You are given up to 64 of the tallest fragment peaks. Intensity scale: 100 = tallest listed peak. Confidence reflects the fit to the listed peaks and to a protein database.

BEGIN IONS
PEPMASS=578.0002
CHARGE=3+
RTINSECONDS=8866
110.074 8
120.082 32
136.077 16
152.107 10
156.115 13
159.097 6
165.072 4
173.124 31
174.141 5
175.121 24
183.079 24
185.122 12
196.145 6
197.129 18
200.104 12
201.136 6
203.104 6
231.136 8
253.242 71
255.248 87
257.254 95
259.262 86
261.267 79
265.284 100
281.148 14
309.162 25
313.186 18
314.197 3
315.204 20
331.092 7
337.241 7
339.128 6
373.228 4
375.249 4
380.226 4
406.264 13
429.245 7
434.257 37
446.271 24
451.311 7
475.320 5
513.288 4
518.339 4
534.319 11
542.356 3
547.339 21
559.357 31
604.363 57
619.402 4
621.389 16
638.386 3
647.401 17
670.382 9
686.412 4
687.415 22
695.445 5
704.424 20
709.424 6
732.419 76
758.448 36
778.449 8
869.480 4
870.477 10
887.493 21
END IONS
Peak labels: 732.42 b4, 604.36 b3, 434.26 b1, 758.45 y7, 559.36 y5, 175.12 y1, 446.27 y4, 687.42 y6, 887.49 y8, 547.34 b2, 704.42 a4, 313.19 internal AQL, 406.26 a1, 870.48 y8-NH3, 670.38 y6-NH3, 429.25 y4-NH3, 869.48 y8-H2O
Candidate sequences:
#1 [TMTpro]-ELGQLEAQLASLR [near certain, 99%]
Modifications: a TMTpro tag on the N-terminus
Calculated monoisotopic mass: 1730.9851 Da
Cleavages seen: 10 of 12
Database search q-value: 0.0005
Observed mass: 1730.979 Da
Order taken from the database: A10-L12

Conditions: Material from Cricetulus griseus was analysed. Recorded for this sample: run type: fraction series; strain: CHO-K1 GS; material: cells; extract: tryptic peptides, high pH reversed-phase fraction; fraction: fraction 3. The sample was digested using trypsin. The spectra were recorded on timsTOF Pro.